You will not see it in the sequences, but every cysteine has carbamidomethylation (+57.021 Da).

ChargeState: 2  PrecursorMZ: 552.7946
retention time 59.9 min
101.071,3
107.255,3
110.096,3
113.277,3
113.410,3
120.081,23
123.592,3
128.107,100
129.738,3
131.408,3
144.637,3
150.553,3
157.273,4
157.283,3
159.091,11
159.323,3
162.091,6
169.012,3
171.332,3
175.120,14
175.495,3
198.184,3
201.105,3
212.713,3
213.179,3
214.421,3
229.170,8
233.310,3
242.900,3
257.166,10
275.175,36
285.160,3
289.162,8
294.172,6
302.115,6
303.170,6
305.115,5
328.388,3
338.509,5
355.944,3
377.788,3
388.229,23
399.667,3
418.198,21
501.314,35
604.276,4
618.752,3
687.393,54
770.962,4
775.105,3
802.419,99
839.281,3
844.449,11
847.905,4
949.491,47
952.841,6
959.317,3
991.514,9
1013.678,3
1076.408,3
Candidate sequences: {"(ac)-LFDWIVNR": 0.99}
PTMs: acetylation on the N-terminus
Elemental formula: C53H77N13O13
Theoretical neutral mass: 1103.5764 Da
Error: -1.6 ppm
Bond coverage: 7 of 7
Organism: Homo sapiens
Neutral mass: 1103.575 Da
Residues the ladder does not order: none
Ion assignments: [(120.081, "imm(F)"), (128.107, "a1"), (159.091, "imm(W)"), (175.120, "y1"), (275.175, "a2"), (285.160, "b2-H2O"), (289.162, "y2"), (302.115, "internal DW"), (303.170, "b2"), (388.229, "y3"), (418.198, "b3"), (501.314, "y4"), (604.276, "b4"), (687.393, "y5"), (802.419, "y6"), (949.491, "y7")]

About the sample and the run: Sample origin: Homo sapiens. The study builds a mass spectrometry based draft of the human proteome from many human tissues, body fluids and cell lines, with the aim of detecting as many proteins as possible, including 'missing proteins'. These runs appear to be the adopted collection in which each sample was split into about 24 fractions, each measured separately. Protease: trypsin. Frag. method: HCD.